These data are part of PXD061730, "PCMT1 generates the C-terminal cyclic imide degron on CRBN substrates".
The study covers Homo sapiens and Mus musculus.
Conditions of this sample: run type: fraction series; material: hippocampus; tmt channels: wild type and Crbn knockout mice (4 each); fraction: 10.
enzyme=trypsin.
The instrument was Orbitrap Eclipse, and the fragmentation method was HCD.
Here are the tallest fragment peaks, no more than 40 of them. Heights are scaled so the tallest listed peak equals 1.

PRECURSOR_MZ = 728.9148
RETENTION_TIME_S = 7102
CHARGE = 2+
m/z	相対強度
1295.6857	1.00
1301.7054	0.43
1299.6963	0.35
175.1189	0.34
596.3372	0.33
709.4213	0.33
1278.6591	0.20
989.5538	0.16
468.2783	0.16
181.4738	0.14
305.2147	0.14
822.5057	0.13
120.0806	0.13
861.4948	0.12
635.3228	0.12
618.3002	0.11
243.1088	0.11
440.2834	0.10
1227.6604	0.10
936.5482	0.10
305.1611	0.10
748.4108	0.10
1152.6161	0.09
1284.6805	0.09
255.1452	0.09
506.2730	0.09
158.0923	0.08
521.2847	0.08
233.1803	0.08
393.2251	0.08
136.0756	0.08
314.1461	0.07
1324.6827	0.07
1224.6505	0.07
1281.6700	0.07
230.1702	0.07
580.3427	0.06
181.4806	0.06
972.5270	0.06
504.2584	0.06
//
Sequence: (tmtpro)-YQLLNQAFR [weak] / (tmtpro)-YQILNQAFR [weak]
Fragment assignments, assuming the first: 120.0806 = imm. F, 136.0756 = imm. Y, 158.0923 = y1-NH3, 175.1189 = y1, 243.1088 = int(NQ), 305.1611 = y2-NH3, 305.2147 = cleaved tag, 314.1461 = int(NQA), 393.2251 = y3, 440.2834 = a1, 468.2783 = b1, 504.2584 = y4-NH3, 521.2847 = y4, 596.3372 = b2, 618.3002 = y5-NH3, 635.3228 = y5, 709.4213 = b3, 748.4108 = y6, 822.5057 = b4, 861.4948 = y7, 936.5482 = b5, 972.5270 = y8-NH3, 989.5538 = y8